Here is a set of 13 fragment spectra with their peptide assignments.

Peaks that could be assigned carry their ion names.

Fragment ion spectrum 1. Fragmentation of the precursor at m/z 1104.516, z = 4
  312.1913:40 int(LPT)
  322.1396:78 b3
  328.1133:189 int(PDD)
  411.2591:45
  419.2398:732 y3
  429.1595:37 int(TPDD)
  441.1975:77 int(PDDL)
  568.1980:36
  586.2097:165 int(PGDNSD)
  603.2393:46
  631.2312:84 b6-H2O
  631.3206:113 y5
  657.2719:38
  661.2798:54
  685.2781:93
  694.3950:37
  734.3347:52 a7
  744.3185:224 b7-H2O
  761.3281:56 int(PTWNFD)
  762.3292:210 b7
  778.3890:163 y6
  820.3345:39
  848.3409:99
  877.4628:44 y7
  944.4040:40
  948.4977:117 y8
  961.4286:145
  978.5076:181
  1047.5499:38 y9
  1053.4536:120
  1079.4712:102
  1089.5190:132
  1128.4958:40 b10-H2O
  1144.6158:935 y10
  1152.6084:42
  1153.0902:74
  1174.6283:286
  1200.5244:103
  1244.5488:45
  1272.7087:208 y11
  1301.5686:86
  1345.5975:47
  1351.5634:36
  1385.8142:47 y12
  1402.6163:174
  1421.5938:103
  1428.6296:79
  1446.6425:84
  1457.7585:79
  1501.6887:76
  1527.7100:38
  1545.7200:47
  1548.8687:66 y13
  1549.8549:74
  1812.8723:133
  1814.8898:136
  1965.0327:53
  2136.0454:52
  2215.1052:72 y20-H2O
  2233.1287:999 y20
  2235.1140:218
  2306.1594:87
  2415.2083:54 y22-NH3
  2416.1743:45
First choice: GYTPDDLPTWNFDGSSTEQAPGDNSDVYLKPVAVFPDPFR - very likely, 90%
Mods: none
Bonds covered: 13 of 39
Neutral mass: 4414.035 Da
Residues whose order the peaks leave open: G1-T3, P4-L7, P8-A20, P21-V27, P36-D37, P38-R40

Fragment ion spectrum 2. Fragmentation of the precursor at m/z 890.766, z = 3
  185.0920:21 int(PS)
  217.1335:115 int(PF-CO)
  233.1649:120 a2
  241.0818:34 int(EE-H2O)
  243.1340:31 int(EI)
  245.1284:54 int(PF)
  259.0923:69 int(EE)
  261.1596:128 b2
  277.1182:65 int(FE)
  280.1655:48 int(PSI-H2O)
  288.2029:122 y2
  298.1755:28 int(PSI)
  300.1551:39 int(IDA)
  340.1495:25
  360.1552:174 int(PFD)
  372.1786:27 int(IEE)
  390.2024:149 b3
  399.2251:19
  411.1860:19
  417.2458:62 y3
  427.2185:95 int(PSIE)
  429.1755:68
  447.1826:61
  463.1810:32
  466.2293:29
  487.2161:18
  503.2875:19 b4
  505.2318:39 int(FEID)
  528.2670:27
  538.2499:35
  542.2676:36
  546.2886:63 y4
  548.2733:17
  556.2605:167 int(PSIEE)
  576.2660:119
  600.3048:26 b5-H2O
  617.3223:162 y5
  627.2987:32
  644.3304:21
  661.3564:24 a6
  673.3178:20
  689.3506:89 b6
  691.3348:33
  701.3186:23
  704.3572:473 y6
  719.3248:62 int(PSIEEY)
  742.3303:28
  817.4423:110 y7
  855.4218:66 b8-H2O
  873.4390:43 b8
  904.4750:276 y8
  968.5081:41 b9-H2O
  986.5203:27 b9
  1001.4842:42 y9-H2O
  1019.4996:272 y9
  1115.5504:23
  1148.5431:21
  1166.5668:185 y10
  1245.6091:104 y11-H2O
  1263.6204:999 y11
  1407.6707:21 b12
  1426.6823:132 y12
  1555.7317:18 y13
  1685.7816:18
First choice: IFEIDAPSIEEYPFDSISAEELR - near certain, 99%
Mods: none
Bonds covered: 18 of 22
Neutral mass: 2669.276 Da
Residues whose order the peaks leave open: I1-F2, D5-A6, P7-S8, L22-R23

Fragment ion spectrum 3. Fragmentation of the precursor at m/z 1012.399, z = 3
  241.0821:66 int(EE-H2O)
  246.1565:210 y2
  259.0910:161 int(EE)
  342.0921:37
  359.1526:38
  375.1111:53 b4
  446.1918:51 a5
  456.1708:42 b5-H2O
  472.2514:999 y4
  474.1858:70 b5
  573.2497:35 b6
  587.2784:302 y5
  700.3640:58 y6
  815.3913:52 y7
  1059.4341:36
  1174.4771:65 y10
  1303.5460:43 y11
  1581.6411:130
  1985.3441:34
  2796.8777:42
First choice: DGSDVVEEEAANEEEEEDDEDIDPEAR - very likely, 90%
Mods: none
Bonds covered: 10 of 26
Neutral mass: 3034.175 Da
Residues whose order the peaks leave open: D1-D4, E7-E16, D18-E20, P24-E25, A26-R27

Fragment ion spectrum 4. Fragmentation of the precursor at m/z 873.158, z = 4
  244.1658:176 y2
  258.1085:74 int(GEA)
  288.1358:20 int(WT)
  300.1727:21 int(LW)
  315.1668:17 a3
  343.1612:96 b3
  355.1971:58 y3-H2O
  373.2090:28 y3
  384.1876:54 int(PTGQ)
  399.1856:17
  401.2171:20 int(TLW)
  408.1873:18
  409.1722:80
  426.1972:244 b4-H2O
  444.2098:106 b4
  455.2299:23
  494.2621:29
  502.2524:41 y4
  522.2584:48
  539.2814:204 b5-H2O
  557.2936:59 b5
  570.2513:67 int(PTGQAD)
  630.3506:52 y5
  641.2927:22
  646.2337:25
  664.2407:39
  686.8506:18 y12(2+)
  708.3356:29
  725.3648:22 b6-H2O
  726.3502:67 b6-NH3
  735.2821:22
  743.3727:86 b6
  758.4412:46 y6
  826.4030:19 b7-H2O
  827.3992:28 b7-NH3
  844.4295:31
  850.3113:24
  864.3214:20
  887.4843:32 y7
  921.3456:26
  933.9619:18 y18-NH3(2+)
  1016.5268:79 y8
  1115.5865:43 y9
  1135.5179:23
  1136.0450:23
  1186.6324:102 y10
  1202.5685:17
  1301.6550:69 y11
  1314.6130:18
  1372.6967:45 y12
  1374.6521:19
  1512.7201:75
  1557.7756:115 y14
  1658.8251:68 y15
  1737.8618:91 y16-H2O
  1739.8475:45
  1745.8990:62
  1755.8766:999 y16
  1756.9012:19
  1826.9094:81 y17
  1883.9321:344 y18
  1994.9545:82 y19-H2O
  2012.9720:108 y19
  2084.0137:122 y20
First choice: DNLTLWTSSDSGEAEGAPTGQADAVEEKKEEPK - near certain, 99%
Mods: none
Bonds covered: 22 of 32
Neutral mass: 3488.603 Da
Residues whose order the peaks leave open: D1-L3, T7-E13, G20-Q21, P32-K33

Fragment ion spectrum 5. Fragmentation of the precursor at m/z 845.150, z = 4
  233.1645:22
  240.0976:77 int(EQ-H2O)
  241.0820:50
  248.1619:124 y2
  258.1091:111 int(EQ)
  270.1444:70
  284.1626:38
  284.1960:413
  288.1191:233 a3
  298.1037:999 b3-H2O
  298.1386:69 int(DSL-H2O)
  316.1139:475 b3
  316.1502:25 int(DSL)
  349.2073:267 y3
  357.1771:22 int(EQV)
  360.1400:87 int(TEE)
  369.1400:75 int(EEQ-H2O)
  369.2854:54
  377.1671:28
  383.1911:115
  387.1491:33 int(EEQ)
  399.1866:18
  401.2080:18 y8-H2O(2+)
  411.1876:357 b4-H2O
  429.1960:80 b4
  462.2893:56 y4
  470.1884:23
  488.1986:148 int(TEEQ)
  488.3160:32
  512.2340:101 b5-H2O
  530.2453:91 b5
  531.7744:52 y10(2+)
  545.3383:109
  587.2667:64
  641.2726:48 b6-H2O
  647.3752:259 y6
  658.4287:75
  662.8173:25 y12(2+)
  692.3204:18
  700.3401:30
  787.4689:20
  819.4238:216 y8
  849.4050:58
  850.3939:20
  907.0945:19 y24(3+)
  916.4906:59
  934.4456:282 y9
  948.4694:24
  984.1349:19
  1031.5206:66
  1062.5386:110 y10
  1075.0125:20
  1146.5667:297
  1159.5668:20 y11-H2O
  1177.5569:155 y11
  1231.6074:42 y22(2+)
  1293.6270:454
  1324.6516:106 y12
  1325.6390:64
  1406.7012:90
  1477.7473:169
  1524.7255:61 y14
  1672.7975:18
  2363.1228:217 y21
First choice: (ac)-ADSLTEEQVSEFKEAFSLFDKDGDGQITTK - near certain, 99%
Mods: acetylation on the N-terminus
Bonds covered: 16 of 29
Neutral mass: 3376.571 Da
Residues whose order the peaks leave open: A1-S3, E7-Q8, S10-F16, S17-L18, G23-D24, G25-Q26, T29-K30

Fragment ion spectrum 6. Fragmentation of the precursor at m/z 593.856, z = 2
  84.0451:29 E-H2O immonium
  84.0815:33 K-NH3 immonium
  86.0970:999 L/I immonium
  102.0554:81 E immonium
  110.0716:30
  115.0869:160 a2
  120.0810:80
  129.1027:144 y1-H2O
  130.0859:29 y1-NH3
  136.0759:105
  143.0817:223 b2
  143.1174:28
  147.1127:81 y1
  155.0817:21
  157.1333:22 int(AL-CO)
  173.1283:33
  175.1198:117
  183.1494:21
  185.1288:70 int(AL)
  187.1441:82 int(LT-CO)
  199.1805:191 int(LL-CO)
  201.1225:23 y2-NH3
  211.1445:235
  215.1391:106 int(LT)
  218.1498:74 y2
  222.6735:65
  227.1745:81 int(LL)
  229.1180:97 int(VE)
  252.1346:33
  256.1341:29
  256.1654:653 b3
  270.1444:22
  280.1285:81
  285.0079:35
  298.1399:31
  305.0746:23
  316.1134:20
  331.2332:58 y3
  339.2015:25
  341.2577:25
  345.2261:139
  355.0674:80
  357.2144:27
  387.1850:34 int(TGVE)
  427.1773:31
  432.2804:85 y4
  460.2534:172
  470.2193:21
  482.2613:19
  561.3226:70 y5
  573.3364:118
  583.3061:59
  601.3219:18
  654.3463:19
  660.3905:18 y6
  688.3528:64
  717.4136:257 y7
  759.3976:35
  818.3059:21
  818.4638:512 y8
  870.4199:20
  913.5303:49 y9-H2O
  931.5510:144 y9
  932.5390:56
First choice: AALLTGVETLAK - near certain, 99%
Mods: none
Bonds covered: 10 of 11
Neutral mass: 1185.697 Da
Residues whose order the peaks leave open: none

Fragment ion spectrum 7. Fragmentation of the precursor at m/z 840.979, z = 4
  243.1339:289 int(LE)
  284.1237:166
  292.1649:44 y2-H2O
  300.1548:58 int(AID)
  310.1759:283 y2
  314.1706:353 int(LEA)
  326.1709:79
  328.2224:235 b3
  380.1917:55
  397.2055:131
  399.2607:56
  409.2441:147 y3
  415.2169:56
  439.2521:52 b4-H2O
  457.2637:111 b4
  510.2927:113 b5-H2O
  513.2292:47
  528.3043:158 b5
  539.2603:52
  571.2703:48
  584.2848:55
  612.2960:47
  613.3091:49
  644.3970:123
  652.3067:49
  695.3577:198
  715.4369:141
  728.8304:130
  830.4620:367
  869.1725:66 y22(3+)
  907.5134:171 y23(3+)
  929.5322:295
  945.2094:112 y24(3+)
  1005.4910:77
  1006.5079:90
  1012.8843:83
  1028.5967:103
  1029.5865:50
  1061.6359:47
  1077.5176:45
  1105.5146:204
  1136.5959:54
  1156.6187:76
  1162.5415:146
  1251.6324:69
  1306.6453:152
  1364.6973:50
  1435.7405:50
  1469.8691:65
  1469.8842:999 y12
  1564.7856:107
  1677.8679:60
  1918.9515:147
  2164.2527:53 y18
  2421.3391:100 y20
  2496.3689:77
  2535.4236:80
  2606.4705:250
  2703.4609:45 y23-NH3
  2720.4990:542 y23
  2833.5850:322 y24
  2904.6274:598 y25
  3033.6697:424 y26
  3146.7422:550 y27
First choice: TLLEAIDAIEQPKRPTDKPLRLPLQDVYK - very likely, 90%
Mods: none
Bonds covered: 11 of 28
Neutral mass: 3359.887 Da
Residues whose order the peaks leave open: T1-L2, A8-I9, E10-Q11, P12-D17, K18-D26, Y28-K29

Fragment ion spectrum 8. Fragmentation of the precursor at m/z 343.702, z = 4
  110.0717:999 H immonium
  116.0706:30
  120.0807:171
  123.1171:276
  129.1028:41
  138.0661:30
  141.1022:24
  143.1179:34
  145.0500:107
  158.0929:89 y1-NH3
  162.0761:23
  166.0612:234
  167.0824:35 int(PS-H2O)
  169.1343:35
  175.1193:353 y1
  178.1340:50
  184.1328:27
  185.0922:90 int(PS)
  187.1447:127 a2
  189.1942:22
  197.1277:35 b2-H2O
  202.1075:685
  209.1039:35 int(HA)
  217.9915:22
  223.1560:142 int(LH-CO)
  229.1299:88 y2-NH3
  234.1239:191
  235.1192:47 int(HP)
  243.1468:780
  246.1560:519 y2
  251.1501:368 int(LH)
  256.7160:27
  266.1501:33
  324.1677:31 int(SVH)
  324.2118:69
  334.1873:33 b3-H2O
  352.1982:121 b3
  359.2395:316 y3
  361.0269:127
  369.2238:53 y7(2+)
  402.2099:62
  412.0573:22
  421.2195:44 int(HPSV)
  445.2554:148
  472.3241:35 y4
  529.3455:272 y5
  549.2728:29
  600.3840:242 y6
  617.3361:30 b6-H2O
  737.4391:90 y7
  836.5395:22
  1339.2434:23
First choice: TLHPSVHAGILAR - near certain, 99%
Mods: none
Bonds covered: 8 of 12
Neutral mass: 1370.779 Da
Residues whose order the peaks leave open: T1-H3, P4-V6

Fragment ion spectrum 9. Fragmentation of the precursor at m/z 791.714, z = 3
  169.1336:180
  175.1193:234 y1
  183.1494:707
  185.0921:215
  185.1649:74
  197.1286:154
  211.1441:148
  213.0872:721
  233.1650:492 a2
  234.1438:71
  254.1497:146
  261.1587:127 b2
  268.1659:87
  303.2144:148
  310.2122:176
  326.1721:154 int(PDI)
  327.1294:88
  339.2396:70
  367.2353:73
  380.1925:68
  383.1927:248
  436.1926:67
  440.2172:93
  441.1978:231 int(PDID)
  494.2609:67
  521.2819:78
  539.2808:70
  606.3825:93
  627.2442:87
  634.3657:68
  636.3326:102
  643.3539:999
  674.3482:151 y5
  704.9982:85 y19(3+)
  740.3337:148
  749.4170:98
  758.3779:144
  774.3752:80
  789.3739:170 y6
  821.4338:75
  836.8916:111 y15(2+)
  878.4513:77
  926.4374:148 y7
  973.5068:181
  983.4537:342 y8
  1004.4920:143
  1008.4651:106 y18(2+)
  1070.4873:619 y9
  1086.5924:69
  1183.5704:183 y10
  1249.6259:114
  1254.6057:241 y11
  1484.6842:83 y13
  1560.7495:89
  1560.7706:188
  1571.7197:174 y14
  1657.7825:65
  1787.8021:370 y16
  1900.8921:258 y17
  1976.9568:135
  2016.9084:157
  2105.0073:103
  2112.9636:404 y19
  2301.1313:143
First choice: LFPDIDTSTEALSGHDEEQIR - near certain, 99%
Mods: none
Bonds covered: 15 of 20
Neutral mass: 2372.120 Da
Residues whose order the peaks leave open: L1-F2, T9-E10, E17-I20

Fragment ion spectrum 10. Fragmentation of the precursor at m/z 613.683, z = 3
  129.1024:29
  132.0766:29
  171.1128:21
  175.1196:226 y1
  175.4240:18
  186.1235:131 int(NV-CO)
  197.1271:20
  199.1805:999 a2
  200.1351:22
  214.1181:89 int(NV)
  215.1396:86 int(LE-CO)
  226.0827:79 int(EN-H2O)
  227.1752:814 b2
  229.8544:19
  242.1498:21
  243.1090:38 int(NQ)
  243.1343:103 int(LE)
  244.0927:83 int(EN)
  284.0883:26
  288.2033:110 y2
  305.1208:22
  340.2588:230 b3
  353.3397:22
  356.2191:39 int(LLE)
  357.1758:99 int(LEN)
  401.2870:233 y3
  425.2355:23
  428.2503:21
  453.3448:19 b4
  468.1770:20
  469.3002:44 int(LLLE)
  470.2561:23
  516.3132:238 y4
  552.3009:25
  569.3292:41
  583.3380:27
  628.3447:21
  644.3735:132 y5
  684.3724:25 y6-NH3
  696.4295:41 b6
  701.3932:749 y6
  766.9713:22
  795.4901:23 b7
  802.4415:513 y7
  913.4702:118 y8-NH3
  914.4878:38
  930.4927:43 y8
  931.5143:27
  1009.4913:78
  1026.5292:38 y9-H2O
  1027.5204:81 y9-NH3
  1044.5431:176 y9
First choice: ILLLENVNQTGQDILR - near certain, 99%
Mods: none
Bonds covered: 13 of 15
Neutral mass: 1838.027 Da
Residues whose order the peaks leave open: E5-N6

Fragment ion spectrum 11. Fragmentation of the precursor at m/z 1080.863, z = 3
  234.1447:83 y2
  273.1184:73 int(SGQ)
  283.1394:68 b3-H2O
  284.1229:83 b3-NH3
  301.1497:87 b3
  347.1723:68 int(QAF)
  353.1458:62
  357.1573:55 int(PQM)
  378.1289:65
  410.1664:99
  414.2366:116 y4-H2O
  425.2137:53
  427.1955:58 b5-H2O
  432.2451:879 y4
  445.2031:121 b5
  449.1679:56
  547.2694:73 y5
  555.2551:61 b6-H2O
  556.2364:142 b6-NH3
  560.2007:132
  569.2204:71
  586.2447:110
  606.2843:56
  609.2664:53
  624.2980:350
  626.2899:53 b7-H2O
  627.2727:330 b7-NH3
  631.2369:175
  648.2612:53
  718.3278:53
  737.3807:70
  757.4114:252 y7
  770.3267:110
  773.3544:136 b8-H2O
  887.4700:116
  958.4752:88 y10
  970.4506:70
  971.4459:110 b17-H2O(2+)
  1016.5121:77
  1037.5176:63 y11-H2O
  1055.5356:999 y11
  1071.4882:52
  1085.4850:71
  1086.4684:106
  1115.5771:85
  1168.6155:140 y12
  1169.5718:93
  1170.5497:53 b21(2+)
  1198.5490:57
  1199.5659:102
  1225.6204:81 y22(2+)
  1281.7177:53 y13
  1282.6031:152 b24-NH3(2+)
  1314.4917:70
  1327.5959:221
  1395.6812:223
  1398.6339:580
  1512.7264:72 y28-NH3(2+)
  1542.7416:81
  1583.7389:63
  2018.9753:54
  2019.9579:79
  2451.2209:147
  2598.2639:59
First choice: QATSGQAFPQMVFDHWQILPGGSPLDPTSK - very likely, 90%
Mods: none
Bonds covered: 12 of 29
Neutral mass: 3239.567 Da
Residues whose order the peaks leave open: Q1-T3, S4-G5, Q6-F8, P9-Q17, G22-S23, P24-L25, P27-T28, S29-K30

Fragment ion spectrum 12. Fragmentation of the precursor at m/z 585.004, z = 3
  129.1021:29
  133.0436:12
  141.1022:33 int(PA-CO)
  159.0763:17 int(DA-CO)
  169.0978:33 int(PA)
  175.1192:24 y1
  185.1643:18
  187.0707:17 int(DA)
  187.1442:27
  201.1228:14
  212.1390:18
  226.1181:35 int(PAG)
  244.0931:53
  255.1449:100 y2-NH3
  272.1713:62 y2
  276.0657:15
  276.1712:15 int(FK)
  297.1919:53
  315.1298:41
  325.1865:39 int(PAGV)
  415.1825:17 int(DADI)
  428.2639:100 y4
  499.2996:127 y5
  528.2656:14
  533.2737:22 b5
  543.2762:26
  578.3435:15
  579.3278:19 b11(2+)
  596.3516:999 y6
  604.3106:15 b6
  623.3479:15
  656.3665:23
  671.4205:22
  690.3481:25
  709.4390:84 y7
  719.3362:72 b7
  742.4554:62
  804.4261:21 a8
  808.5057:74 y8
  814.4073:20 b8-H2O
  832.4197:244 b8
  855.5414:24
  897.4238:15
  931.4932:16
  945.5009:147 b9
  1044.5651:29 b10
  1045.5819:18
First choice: AAFKDADIIVIPAGVPR - near certain, 99%
Mods: none
Bonds covered: 11 of 16
Neutral mass: 1751.990 Da
Residues whose order the peaks leave open: A1-D5, G14-V15

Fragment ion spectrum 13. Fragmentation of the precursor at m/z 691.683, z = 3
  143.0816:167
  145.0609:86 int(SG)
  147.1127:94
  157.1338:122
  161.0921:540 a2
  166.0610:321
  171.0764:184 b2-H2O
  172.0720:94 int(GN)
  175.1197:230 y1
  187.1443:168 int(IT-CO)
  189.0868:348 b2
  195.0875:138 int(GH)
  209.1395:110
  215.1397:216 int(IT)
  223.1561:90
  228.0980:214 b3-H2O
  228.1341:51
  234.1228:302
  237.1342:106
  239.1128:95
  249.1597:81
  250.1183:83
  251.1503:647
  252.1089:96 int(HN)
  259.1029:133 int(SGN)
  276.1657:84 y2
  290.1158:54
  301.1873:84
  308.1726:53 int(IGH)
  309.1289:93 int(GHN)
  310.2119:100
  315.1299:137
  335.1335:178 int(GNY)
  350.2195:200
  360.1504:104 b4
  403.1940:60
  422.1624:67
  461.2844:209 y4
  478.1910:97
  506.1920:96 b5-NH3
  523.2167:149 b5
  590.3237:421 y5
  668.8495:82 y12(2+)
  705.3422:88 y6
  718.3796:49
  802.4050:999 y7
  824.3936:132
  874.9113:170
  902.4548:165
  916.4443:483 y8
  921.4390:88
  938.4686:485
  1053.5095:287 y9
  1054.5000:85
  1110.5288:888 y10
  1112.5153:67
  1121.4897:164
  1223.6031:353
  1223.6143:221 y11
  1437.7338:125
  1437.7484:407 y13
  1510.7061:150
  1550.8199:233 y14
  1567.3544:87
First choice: TSGNYITIIGHNPDEGKTR - near certain, 99%
Mods: none
Bonds covered: 15 of 18
Neutral mass: 2072.027 Da
Residues whose order the peaks leave open: T1-S2, G3-N4, G16-K17

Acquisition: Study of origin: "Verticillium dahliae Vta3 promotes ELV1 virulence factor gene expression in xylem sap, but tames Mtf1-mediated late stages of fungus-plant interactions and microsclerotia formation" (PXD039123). The biological source of the sample is Verticillium dahliae JR2. The protease used was trypsin. Analysis was carried out on Q Exactive HF. Fragments with a clear isotope pattern were recalculated as singly charged ions.